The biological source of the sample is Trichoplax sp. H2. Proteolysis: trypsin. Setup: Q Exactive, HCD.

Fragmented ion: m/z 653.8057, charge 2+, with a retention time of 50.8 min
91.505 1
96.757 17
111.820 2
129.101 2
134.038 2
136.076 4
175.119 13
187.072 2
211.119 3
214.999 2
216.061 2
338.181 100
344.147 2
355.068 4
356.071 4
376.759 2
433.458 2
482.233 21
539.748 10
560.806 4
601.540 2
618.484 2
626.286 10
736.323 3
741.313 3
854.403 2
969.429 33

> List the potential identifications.
1. IDDARPGEDYR, 0.98

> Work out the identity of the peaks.
338.18 y2 | 969.43 b9 | 482.23 y8(2+) | 175.12 y1 | 539.75 y9(2+) | 136.08 immonium Y | 736.32 y6 | 854.40 b8 | 187.07 internal DA | 344.15 b3

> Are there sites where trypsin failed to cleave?
The peptide contains none.